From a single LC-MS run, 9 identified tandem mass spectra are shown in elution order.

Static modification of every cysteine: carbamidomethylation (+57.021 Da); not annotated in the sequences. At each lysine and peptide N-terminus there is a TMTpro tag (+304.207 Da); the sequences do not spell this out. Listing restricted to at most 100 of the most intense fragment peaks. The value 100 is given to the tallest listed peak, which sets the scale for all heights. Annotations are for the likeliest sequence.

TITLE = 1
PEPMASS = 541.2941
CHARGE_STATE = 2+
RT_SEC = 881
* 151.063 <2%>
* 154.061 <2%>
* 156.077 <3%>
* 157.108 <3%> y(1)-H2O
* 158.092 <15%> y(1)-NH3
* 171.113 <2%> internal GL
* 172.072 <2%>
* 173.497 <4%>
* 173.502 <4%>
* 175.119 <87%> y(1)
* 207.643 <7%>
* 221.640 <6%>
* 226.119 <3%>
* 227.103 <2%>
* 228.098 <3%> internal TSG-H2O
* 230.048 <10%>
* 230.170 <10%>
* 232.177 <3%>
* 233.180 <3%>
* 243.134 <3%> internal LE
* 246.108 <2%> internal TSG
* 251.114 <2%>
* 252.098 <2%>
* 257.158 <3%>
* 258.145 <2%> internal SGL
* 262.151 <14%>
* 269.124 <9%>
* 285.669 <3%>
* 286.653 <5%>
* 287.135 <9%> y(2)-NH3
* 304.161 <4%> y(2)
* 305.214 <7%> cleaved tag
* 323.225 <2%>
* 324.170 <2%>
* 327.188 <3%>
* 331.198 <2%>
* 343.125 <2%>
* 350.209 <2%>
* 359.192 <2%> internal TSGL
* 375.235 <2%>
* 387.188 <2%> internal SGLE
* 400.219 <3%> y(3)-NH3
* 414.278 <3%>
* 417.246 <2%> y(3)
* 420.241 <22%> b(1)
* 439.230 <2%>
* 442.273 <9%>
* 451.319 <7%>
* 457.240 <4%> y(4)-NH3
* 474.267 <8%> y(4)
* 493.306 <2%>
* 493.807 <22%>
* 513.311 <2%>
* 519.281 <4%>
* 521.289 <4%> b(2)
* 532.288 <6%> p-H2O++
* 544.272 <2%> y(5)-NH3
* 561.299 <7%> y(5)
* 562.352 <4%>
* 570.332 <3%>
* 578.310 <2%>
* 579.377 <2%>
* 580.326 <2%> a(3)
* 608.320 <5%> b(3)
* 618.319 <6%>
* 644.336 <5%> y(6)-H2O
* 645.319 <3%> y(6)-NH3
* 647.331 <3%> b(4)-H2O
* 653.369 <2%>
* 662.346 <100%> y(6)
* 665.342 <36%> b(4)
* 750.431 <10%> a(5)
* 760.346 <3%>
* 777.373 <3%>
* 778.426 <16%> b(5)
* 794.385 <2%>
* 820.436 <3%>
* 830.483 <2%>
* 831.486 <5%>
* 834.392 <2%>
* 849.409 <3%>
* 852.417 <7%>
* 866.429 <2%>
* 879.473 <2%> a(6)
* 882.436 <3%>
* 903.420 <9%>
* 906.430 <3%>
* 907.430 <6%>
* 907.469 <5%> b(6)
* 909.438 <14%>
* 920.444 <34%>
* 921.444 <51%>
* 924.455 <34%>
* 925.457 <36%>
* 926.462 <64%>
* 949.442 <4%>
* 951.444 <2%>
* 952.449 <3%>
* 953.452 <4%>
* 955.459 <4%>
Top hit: DTSGLER
Match probability: 99%
Lower-ranked matches: -
Bond coverage: 6 of 6

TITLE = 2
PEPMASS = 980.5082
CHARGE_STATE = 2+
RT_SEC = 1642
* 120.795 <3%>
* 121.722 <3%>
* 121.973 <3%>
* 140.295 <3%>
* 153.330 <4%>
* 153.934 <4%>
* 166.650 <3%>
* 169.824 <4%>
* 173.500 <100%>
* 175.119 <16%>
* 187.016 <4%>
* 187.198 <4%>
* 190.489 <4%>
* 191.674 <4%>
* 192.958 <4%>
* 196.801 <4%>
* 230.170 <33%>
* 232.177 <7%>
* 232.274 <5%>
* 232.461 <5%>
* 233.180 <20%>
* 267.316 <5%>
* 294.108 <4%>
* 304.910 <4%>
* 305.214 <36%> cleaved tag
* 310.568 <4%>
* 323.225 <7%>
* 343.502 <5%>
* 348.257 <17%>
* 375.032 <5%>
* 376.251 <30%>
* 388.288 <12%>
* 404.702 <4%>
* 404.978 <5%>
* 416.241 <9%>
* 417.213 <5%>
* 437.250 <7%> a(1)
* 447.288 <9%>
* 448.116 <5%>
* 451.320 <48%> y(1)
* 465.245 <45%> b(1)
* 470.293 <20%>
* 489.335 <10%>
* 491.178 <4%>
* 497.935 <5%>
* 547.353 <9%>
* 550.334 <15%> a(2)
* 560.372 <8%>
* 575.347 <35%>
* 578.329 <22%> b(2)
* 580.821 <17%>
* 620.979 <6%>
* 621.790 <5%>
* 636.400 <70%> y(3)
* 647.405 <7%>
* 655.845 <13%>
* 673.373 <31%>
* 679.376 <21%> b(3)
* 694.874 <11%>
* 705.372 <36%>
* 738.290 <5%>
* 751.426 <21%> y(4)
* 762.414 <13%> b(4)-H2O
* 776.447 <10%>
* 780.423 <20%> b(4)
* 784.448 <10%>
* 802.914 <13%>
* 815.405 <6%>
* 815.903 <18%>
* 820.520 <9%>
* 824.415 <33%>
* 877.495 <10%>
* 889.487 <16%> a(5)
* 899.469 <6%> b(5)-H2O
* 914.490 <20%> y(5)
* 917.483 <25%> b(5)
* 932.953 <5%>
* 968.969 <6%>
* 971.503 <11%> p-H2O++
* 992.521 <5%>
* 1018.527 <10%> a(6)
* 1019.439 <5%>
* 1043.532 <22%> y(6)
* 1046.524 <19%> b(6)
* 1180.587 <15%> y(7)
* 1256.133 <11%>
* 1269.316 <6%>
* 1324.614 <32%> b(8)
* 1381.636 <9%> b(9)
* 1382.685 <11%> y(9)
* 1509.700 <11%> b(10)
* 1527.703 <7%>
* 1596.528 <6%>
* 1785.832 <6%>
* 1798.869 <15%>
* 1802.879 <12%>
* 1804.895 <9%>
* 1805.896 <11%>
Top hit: CLTTHEYDGQK
Match probability: 99%
Lower-ranked matches: -
Bond coverage: 10 of 10

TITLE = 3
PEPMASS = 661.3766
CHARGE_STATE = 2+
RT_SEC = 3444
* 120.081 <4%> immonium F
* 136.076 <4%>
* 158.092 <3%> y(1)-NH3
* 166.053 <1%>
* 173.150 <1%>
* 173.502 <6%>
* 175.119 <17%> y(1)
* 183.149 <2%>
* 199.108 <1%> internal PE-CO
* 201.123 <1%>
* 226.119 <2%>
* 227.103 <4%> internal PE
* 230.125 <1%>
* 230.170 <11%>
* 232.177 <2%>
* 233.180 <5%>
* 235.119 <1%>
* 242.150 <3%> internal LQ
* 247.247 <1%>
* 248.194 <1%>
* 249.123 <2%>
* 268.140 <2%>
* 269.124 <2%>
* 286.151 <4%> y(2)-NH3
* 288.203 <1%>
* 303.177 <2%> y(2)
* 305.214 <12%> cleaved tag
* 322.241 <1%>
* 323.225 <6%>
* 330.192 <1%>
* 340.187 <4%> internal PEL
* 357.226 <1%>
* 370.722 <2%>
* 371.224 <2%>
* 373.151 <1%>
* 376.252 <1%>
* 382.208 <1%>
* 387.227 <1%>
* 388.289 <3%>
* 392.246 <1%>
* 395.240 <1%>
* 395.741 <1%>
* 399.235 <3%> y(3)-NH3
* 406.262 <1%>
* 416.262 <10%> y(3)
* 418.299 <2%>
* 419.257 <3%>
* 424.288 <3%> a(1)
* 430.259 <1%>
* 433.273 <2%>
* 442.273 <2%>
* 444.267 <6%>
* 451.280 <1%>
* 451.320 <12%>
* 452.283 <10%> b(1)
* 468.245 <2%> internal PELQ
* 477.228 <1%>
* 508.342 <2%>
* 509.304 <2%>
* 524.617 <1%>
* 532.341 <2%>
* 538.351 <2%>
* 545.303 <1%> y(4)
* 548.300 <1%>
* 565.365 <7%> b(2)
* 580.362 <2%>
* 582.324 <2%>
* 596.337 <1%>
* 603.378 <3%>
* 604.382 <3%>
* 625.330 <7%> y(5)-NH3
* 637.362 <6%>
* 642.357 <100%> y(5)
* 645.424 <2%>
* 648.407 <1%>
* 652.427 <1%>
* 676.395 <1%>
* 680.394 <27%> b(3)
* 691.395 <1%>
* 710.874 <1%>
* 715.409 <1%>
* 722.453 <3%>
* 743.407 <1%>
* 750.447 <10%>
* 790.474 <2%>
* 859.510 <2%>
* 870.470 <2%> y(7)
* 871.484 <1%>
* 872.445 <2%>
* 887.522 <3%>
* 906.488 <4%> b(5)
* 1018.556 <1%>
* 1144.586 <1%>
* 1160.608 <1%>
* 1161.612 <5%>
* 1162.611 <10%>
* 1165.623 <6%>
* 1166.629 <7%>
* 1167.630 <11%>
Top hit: FIDPELQR
Match probability: 99%
Lower-ranked matches: -
Bond coverage: 7 of 7
Probably co-isolated: GFAGLHPIPPQGGK/3 at m/z 662.06, with 451.320 (y(1)), 508.342 (y(2)), 509.304 (b(2)), 637.362 (b(4)), 750.447 (b(5)), 790.474 (y(5)), 887.522 (y(6))

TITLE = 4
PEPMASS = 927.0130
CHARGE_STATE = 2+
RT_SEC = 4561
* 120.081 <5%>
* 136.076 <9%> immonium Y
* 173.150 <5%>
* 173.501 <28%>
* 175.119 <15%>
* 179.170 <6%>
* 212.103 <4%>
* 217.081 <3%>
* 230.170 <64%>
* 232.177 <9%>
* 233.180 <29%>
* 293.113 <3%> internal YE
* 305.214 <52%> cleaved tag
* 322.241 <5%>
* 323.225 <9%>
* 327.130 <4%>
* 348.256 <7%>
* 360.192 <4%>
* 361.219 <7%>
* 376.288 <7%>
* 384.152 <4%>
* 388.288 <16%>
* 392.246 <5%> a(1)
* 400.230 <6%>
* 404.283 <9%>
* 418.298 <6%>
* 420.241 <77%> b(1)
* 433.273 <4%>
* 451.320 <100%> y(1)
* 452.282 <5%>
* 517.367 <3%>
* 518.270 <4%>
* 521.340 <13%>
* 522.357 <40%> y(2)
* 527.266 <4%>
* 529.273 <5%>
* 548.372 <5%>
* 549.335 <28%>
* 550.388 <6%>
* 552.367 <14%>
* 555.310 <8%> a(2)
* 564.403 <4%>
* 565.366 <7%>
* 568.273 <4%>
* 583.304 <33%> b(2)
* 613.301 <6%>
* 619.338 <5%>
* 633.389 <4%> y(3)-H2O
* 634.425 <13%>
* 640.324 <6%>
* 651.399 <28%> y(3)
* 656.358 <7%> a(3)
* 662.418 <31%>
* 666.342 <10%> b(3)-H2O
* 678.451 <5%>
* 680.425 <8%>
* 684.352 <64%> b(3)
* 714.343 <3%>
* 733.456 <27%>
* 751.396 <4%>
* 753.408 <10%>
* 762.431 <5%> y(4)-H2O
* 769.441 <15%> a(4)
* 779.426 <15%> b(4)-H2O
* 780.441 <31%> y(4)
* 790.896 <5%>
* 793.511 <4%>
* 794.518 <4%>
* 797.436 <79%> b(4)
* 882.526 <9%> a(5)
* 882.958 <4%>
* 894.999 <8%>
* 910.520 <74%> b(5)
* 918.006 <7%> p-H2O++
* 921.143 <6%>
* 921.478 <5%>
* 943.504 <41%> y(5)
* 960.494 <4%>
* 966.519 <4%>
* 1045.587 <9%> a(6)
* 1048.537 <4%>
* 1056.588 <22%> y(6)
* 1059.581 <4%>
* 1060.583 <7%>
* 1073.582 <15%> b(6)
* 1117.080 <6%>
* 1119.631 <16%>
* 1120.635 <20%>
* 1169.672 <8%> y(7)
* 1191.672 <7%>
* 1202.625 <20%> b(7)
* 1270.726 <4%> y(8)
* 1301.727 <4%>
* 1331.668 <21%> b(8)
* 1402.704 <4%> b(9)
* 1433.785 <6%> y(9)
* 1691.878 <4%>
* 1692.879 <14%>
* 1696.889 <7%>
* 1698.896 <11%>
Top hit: DYTLLYEEAK
Match probability: 99%
Lower-ranked matches: -
Bond coverage: 9 of 9

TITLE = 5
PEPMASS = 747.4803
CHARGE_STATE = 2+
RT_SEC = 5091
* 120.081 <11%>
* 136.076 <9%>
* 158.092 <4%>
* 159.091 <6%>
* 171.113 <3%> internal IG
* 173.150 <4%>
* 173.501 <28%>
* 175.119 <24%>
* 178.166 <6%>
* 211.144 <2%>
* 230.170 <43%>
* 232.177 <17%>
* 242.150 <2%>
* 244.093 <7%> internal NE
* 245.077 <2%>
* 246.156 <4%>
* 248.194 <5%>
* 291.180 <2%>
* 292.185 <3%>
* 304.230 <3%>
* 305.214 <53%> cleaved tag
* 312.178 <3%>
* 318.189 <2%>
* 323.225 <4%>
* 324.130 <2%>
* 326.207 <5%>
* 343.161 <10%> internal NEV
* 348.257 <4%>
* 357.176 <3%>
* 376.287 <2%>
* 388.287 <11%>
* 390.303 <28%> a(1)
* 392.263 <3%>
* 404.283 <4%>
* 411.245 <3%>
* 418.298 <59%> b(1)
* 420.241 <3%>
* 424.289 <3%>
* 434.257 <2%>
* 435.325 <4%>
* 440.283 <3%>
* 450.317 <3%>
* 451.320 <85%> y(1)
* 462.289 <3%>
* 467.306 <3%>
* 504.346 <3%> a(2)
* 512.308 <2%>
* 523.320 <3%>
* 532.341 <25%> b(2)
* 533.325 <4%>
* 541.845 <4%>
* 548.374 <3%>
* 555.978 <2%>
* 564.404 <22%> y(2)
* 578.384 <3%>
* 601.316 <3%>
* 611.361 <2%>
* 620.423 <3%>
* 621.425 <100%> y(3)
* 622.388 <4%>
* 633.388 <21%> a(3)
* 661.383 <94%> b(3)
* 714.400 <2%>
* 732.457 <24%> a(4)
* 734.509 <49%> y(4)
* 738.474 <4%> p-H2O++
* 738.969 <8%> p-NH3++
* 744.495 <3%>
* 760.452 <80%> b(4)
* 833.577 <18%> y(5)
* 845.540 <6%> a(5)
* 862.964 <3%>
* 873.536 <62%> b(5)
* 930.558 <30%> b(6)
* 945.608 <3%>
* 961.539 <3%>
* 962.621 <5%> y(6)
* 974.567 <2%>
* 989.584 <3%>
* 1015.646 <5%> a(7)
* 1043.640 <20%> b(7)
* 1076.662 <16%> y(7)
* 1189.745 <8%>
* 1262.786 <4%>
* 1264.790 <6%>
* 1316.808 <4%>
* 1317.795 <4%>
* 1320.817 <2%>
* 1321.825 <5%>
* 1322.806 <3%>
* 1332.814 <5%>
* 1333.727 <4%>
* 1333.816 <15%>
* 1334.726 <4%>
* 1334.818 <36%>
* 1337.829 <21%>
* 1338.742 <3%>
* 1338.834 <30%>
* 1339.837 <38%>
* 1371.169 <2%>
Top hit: LNEVIGLK
Match probability: 99%
Lower-ranked matches: -
Bond coverage: 7 of 7

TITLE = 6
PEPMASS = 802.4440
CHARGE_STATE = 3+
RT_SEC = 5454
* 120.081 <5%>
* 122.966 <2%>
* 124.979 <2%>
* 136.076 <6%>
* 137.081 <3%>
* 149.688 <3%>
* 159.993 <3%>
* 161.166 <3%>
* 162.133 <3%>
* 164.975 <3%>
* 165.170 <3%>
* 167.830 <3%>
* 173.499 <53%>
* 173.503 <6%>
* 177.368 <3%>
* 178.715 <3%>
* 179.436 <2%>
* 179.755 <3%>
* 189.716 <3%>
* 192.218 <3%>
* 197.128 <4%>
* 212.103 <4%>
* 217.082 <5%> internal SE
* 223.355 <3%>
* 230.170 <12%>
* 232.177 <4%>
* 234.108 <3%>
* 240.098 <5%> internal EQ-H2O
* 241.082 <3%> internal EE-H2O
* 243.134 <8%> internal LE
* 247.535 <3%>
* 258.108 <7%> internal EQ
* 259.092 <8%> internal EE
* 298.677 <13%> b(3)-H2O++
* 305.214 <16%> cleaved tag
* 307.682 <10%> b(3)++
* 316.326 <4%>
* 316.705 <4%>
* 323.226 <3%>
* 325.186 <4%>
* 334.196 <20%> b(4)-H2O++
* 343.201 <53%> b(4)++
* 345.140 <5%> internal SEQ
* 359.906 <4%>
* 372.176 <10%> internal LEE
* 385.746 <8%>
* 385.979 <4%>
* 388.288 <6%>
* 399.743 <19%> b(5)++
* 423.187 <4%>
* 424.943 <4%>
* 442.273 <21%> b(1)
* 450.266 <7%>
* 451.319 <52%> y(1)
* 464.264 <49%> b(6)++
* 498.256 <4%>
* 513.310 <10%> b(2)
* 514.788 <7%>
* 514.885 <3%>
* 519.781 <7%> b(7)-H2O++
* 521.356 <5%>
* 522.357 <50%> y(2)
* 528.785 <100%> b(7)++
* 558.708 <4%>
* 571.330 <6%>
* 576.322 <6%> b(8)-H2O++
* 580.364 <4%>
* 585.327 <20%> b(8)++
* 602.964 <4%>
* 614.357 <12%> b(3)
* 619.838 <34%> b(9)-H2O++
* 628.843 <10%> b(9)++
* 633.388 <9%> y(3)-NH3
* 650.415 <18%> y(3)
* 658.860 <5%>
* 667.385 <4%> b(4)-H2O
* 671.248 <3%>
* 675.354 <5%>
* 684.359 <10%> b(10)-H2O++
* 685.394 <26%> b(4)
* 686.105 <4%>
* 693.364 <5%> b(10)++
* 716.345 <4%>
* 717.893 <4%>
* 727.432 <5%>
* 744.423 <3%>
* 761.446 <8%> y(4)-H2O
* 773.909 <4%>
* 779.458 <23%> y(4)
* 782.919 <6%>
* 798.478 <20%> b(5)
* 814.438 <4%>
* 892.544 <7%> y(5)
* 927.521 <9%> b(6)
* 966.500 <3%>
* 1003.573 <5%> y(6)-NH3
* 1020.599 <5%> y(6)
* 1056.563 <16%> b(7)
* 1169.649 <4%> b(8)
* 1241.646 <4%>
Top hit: HATALEELSEQLEQAK
Match probability: 99%
Lower-ranked matches: -
Bond coverage: 15 of 15

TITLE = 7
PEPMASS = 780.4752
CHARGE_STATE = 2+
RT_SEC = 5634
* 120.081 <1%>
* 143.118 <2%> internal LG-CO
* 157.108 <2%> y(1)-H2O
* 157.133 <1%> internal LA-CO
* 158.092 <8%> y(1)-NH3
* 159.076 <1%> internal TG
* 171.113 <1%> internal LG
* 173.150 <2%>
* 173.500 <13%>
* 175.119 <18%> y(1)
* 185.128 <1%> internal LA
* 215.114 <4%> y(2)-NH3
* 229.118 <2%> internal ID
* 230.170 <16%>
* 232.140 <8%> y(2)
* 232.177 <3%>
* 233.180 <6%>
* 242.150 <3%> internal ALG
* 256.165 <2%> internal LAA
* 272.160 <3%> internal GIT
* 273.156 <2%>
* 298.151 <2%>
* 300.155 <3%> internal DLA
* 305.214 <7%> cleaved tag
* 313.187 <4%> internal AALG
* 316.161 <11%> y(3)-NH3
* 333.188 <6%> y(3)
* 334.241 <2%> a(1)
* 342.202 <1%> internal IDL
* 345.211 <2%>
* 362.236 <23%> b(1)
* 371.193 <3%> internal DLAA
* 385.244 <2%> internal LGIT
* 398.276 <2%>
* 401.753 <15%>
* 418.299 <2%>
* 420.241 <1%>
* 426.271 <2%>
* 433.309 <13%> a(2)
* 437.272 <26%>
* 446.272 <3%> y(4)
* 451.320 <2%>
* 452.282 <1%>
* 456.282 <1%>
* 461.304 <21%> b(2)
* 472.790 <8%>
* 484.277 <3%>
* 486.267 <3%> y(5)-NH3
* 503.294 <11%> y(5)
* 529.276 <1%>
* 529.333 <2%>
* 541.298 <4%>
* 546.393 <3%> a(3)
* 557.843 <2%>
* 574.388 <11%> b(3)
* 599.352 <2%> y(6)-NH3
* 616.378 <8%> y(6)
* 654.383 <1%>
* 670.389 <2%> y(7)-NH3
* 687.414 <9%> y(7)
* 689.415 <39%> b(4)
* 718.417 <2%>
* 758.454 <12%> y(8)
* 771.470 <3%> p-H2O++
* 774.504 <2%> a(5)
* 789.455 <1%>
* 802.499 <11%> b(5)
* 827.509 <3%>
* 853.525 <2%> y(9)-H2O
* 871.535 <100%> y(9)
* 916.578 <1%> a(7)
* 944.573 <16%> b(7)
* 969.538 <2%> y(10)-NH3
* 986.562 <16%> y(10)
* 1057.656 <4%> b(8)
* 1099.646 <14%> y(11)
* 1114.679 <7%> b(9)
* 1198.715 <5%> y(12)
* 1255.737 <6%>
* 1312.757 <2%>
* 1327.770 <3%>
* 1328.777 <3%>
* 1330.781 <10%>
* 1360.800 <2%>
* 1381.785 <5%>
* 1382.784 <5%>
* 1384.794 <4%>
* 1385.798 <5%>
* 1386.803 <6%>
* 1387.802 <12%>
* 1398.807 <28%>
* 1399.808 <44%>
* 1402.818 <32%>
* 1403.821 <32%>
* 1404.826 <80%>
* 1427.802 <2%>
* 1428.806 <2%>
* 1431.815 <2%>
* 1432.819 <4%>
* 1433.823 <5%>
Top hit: GVIDLAALGITGR
Match probability: 99%
Lower-ranked matches: -
Bond coverage: 12 of 12

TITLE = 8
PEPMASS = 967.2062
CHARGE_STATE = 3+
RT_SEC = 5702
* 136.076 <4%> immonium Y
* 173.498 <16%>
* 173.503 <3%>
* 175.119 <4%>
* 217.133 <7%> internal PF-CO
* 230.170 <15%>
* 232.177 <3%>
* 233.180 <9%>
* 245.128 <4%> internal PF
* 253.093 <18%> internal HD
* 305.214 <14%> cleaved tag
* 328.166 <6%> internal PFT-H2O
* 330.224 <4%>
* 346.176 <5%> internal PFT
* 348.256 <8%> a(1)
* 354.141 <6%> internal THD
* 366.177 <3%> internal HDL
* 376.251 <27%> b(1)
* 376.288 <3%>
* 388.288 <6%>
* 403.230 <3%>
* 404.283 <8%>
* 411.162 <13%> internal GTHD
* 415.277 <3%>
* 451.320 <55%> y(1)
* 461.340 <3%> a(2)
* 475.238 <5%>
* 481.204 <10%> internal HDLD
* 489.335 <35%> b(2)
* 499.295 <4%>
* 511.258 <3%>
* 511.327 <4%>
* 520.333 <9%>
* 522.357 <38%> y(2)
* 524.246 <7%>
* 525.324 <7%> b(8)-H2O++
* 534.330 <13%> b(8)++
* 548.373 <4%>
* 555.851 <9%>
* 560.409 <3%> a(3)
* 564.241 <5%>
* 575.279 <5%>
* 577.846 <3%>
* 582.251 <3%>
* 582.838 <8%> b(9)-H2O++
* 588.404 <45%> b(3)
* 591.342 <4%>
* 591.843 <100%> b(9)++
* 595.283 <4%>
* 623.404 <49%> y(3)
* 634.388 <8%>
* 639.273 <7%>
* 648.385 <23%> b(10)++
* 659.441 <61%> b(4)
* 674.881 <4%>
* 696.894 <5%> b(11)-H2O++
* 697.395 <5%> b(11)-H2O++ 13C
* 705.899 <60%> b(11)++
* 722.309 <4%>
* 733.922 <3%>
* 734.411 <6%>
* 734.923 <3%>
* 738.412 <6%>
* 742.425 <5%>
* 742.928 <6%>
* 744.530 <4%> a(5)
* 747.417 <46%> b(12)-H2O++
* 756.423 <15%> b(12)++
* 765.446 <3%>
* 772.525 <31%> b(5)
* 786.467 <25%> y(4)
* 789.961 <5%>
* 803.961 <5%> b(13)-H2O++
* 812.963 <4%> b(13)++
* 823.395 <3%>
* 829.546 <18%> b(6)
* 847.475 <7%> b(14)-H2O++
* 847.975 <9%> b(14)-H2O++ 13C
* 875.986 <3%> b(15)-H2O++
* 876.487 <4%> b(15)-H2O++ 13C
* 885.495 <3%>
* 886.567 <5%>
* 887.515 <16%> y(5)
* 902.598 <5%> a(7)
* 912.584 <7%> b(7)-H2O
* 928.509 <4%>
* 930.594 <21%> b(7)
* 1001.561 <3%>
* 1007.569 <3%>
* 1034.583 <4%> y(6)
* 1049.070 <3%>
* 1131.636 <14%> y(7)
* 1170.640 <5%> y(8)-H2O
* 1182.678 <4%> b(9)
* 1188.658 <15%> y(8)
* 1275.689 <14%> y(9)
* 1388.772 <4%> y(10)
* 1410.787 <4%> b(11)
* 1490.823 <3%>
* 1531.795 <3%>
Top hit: ALVAIGTHDLDTLSGPFTYTAK
Match probability: 99%
Lower-ranked matches: -
Bond coverage: 21 of 21

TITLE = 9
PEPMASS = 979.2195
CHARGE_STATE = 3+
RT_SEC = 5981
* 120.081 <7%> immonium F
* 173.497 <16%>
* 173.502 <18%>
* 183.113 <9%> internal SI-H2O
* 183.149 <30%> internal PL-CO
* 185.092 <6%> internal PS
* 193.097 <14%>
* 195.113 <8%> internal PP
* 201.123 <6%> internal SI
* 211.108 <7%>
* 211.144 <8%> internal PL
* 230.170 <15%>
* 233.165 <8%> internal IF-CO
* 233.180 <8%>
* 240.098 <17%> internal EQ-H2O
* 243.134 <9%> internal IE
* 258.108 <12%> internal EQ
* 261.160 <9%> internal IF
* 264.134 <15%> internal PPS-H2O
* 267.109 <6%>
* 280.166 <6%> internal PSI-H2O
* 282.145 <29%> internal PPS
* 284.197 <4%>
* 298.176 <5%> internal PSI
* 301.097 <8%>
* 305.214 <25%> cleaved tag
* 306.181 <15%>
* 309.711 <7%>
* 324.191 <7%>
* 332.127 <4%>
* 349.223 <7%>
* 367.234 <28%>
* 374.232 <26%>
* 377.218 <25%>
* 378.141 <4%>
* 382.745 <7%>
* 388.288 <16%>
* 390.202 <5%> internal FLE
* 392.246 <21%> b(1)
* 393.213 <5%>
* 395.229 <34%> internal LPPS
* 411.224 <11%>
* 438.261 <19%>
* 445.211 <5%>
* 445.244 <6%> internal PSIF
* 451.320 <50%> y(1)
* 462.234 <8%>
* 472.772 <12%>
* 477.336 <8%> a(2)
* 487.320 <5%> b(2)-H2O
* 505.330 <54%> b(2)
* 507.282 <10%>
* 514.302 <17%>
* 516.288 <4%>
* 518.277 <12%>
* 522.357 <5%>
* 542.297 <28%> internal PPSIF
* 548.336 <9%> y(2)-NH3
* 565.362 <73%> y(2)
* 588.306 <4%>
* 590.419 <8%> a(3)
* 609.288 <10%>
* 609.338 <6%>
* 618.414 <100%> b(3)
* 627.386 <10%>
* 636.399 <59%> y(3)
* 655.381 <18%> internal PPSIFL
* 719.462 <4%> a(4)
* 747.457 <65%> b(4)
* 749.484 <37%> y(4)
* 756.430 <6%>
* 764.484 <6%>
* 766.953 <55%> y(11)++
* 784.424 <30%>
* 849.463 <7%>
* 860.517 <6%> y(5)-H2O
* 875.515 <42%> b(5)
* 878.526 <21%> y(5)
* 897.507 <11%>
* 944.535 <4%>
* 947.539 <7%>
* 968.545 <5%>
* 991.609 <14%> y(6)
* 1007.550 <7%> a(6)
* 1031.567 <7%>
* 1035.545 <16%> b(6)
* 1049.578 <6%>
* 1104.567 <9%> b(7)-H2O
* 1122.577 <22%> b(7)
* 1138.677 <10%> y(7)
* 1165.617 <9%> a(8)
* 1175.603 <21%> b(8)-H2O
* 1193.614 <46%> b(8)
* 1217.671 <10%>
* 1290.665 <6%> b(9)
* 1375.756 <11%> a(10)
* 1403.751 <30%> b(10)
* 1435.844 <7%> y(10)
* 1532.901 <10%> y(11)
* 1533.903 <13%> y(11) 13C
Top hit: SLIEQCSAPLPPSIFLELANK
Match probability: 99%
Lower-ranked matches: -
Bond coverage: 18 of 20

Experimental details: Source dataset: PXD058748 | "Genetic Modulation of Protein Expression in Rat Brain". The biological source of the sample is Rattus norvegicus. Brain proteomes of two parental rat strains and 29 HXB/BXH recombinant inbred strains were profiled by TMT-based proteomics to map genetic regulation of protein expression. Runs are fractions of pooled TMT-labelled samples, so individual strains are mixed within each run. Recorded for this sample: material: whole brain. Protein digestion was performed with trypsin. The measurements used Orbitrap Fusion as the mass spectrometer and HCD for fragmentation.